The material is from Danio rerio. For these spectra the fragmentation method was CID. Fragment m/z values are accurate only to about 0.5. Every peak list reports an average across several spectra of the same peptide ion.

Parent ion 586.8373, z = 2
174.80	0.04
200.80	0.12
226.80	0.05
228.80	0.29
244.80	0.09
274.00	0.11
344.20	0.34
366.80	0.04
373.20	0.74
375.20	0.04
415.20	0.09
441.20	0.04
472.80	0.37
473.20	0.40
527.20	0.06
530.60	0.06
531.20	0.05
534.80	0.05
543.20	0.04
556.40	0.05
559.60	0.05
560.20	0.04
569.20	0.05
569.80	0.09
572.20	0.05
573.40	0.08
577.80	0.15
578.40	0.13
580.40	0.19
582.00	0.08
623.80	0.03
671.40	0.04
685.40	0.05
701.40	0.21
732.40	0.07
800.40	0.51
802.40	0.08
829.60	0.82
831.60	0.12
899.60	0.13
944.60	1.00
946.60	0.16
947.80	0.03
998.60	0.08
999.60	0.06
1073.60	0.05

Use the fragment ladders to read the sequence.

Precursor (2+) at m/z 586.8373: neutral mass 1171.660 Da.

The y series is read from the C-terminus and starts from water plus a proton (19.018):
y2 274.00: +254.98 = maybe R + V; order not shown
y3 373.20: +99.20 = V
y ion 732.40: +359.20 = an unresolved gap
y ion 829.60: +97.20 = P
y ion 944.60: +115.00 = D
y ion 1073.60: +129.00 = E
Going from the last y ion to the whole peptide (MH+): 99.07 = V

b ladder from the N-terminus, baseline proton = 1.007:
b ion 344.20: +343.19 = an unresolved gap
b ion 441.20: +97.00 = P
b ion 701.40: +260.20 = maybe E + M, or F + L/I, or L/I + M(+15.99), or P + Y; order not shown
b ion 800.40: +99.00 = V
b ion 899.60: +99.20 = V
b ion 998.60: +99.00 = V
Mass difference, last b ion to MH+ minus H2O: 156.06 = R

Combined: VEDP[gap 260.20]VVVR. These steps give only the mass of each gap.

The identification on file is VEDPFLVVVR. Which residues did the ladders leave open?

260.20: FL, 260.152 by calculation
Whole peptide: calculated 1171.660 Da, measured 1171.660.

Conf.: very high
Interpreted peaks: y2 = 274.00, b3 = 344.20, y6(2+) = 366.80, y3 = 373.20, y7(2+) = 415.20, b4 = 441.20, y8(2+) = 473.20, parent-18(2+) = 577.80, b6 = 701.40, y6 = 732.40, b7 = 800.40, y7 = 829.60, b8 = 899.60, y8 = 944.60, b9 = 998.60, b9 iso1 = 999.60, y9 = 1073.60